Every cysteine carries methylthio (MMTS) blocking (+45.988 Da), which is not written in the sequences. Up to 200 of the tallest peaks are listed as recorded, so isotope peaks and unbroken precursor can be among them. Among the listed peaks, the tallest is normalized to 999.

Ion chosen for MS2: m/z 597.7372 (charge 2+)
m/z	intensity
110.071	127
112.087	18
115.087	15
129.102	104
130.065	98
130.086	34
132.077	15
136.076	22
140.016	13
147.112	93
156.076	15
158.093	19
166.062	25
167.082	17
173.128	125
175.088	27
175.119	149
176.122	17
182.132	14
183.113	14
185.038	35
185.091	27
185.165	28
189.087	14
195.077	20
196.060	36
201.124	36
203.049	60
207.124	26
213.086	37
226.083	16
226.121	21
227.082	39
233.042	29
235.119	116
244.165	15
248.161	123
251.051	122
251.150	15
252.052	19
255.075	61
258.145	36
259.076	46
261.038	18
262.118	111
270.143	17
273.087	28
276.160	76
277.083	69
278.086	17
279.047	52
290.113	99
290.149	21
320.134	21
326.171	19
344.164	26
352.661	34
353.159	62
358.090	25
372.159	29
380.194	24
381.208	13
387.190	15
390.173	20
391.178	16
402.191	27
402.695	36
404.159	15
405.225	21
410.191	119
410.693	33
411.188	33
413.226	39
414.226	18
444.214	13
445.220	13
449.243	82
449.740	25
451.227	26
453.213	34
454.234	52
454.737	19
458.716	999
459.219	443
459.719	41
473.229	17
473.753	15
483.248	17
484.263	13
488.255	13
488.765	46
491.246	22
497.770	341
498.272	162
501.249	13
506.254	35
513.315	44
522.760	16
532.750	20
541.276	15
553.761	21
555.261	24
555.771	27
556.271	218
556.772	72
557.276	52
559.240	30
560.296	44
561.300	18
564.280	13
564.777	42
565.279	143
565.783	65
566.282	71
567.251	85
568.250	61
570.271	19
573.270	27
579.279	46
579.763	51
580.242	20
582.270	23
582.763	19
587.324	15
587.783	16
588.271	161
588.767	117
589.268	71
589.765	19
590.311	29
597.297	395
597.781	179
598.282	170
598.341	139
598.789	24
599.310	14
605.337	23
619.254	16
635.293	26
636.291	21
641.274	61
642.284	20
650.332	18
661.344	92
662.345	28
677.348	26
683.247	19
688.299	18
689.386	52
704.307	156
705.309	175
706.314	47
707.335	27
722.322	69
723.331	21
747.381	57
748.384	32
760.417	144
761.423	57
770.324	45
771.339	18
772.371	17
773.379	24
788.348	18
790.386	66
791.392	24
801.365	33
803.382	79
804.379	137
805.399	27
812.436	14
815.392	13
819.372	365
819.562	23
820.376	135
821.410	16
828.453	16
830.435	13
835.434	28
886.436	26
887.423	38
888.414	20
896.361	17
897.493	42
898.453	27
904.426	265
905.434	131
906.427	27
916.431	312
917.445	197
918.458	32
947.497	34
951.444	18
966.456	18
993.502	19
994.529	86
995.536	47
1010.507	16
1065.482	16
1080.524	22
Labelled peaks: y8²⁺ = 458.716, y8²⁺ iso1 = 459.219, y7 = 819.372, y8 = 916.431, y6-NH3 = 705.309, y6-H2O = 704.307, y7 iso1 = 820.376, a2 = 251.051, y7²⁺ = 410.191, y1-H2O = 129.102, y1 = 147.112, y2 = 276.160, y6 = 722.322, int. PPSETE = 641.274, b2 = 279.047, y6-NH3 iso1 = 706.314, y8²⁺ iso2 = 459.719, y2-H2O = 258.145, y4 = 506.254, y6-H2O²⁺ = 352.661, y1-NH3 = 130.086, y7²⁺ iso1 = 410.693, int. PPSE = 411.188, y7-H2O = 801.365, y5 = 635.293, b3-H2O = 358.090, y6 iso1 = 723.331, y5 iso1 = 636.291, a2 iso1 = 252.052, b2-H2O = 261.038, y3-H2O = 387.190
Best match: ECPPSETEEK
Assignment confidence: very high
Molecular formula: C47H75N11O21S2
Theoretical neutral mass: 1193.4580 Da
Precursor error: +1.5 ppm
Explained intensity: 32%
Backbone bonds with an ion: 7 of 9
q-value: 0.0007
Protein match: Malonyl-CoA decarboxylase, mitochondrial (Mlycd, Q920F5)
Protein's organism: Rattus norvegicus

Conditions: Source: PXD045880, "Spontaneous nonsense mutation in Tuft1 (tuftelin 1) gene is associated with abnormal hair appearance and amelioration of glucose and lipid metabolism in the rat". The sample under study is from Rattus norvegicus. The sample: strain: BXH6 recombinant inbred; material: liver; genotype: Tuft1 nonsense mutant. Cleaved with trypsin. Run on Orbitrap Exploris 480, fragmented with HCD.